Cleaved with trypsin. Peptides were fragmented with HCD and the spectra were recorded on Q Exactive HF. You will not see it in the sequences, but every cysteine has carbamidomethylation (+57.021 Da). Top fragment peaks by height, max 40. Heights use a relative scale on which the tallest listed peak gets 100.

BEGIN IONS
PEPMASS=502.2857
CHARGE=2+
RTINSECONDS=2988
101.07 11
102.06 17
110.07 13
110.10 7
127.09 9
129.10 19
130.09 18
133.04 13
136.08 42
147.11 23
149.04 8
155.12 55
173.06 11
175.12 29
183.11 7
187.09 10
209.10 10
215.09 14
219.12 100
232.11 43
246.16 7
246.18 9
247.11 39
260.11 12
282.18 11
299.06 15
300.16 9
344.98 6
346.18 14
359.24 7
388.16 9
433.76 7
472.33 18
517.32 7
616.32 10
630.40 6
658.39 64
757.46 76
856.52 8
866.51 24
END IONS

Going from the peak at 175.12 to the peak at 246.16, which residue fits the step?
Taking the difference yields 71.04, in agreement with alanine (A), residue mass 71.04.

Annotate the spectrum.
mz,ion
175.12,y1 +R
246.16,y2 +A
359.24,y3 +L
472.33,y4 +L
658.39,y6 +GE
757.46,y7 +V
856.52,y8 +V
247.11,b2 +M[Oxidation]V
346.18,b3 +V
183.11,b2-CH4SO
282.18,b3-CH4SO
219.12,a2
300.16,int GEL
102.06,Imm-E

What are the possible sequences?
M[Oxidation]VVGELLAR [very high]

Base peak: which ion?
What appears at m/z 219.12 is a2, namely the first 2 residues (MV), charge 1+, minus CO.